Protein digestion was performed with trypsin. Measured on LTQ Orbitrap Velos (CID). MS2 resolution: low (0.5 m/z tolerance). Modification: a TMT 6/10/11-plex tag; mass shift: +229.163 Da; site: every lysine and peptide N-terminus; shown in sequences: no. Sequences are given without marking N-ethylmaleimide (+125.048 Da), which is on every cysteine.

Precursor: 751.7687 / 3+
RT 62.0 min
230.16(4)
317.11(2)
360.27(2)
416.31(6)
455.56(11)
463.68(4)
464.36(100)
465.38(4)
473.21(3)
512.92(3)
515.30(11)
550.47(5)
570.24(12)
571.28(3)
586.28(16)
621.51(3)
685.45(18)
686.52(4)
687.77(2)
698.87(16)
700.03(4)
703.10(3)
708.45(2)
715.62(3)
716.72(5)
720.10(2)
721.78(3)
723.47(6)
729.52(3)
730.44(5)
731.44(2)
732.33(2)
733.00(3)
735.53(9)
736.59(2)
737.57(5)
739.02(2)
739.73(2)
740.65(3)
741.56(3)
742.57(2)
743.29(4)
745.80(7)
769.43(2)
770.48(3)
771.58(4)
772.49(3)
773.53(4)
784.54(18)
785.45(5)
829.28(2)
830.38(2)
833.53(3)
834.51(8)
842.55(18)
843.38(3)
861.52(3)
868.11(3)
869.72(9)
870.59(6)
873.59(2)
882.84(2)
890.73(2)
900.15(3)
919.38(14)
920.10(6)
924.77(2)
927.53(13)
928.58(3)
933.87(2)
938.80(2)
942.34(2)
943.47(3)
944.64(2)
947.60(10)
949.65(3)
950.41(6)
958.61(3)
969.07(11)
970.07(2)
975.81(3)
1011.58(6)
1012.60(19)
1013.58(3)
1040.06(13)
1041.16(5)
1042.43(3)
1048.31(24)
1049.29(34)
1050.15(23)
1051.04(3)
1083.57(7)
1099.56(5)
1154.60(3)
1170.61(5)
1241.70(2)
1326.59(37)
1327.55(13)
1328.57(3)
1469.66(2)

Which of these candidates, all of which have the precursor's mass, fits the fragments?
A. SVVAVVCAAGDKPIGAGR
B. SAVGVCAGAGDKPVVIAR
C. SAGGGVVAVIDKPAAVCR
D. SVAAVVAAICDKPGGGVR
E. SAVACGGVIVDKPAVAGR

Option A. Ion matches (b and y): 33 for A, 7 for B, 7 for C, 8 for D and 17 for E.

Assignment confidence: secure
Assignments: b1 317.11, y4 360.27, b2 416.31, y7(2+) 464.36, y5 473.21, b3 515.30, y9(2+) 550.47, y6 570.24, y6+i 571.28, b4 586.28, y11(2+) 621.51, b5 685.45, b5+i 686.52, y12(2+) 735.53, b6 784.54, b6+i 785.45, y14(2+) 834.51, b12(2+) 842.55, y15(2+) 869.72, y16(2+) 919.38, y7 927.53, y7+i 928.58, b14(2+) 947.60, y17(2+) 969.07, b16(2+) 1011.58, b7 1012.60, b7+i 1013.58, b17(2+) 1040.06, b8 1083.57, y9 1099.56, b9 1154.60, y10 1170.61, y11 1241.70, b11 1326.59, b11+i 1327.55, y12 1469.66